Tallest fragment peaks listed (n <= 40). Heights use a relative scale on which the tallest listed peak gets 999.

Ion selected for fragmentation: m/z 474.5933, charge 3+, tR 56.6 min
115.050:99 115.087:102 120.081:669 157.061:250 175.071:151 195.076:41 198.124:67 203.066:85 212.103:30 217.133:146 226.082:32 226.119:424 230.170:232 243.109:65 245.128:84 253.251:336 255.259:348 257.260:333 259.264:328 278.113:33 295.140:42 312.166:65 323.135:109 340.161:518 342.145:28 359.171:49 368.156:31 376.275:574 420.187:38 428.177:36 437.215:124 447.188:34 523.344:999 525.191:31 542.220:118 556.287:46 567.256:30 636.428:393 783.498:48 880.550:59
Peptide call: SDPQNPFIFK(tmt) - 0.99
Chemical formula: C64[13C]4H101N14[15N]O18; Theoretical neutral mass: 1420.7554 Da; Share of listed intensity explained: 68%; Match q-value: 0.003; Neutral mass: 1420.758 Da; Residues the ladder does not order: S1-D2, P3-Q4
Ions assigned:
- 120.081: F immonium
- 175.071: a2
- 198.124: PQ-CO internal
- 203.066: b2
- 212.103: NP internal
- 217.133: PF-CO internal
- 226.119: PQ internal
- 230.170: cleaved tag
- 243.109: QN internal
- 245.128: PF internal
- 340.161: PQN internal
- 359.171: NPF internal
- 376.275: y1
- 428.177: b4
- 437.215: PQNP internal
- 523.344: y2
- 525.191: b5-NH3
- 542.220: b5
- 636.428: y3
- 783.498: y4
- 880.550: y5

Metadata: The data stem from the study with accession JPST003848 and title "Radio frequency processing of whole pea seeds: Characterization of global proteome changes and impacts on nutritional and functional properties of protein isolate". In terms of species, the sample is from Lathyrus oleraceus subsp. oleraceus. Experimental condition: material: seed protein isolate. The proteins had been digested by trypsin. Tandem mass spectra were obtained on Q Exactive.